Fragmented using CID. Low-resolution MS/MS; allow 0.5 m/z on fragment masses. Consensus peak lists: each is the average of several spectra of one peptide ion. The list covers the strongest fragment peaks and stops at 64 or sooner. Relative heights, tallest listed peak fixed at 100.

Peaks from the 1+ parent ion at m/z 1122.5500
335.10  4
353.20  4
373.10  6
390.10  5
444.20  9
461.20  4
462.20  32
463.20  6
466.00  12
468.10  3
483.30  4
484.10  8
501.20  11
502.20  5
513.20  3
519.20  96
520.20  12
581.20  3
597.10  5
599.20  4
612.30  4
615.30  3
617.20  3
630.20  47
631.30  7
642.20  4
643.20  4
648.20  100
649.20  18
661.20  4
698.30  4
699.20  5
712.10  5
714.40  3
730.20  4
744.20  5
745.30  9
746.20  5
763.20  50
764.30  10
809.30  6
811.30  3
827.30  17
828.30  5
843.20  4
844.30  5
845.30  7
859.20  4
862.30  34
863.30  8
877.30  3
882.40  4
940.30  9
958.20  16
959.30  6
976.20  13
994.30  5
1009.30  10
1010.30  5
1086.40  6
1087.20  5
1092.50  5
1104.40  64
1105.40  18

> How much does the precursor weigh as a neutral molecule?
The m/z less the proton mass (1.00728), all multiplied by 1, is 1121.543 Da.

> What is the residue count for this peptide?
10 residues long.

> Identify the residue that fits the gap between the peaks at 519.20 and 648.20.
Gap 129.00: glutamate (E), residue mass 129.04.

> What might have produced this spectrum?
IFVDEGPSMK
How sure: 99%
Alternatives: n/a

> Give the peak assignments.
y4 at 462.20, y5 +G at 519.20, y6 +E at 648.20, y7 +D at 763.20, y8 +V at 862.30, y9 +F at 1009.30, y4-H2O at 444.20, y5-H2O at 501.20, y6-H2O at 630.20, y7-H2O at 745.30, b8-H2O at 827.30, b9-H2O at 958.20, p-H2O at 1104.40, y4+i at 463.20, y5+i at 520.20, y6-H2O+i at 631.30, y6+i at 649.20, y7-H2O+i at 746.20, y7+i at 764.30, b8-H2O+i at 828.30, y8+i at 863.30, b9-H2O+i at 959.30, y9+i at 1010.30